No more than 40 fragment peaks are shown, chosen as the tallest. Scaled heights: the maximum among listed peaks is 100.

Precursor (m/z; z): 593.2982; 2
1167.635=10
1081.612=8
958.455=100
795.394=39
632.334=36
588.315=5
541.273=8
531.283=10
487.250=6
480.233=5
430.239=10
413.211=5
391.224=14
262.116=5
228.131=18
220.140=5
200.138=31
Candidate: NIYYTTPASR
Confidence: 99%
Mods: none
Chemical formula: C53H80N14O17
Calculated monoisotopic mass: 1184.5826 Da
Explained intensity: 79%
Bonds covered: 5 of 9
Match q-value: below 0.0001
From protein: Low-density lipoprotein receptor-related protein 2 (Lrp2, A2ARV4)
Residues: 1835-1844
Protein's organism: Mus musculus
Neutral mass: 1184.582 Da
Residues the ladder does not order: N1-I2, P7-R10
Fragment ions:
  200.138 a2
  228.131 b2
  413.211 y4-NH3
  430.239 y4
  531.283 y5
  632.334 y6
  795.394 y7
  958.455 y8

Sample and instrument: Derived from Mus musculus. Recorded for this sample: material: kidney. Cleavage enzyme: trypsin. Instrument | TripleTOF 5600.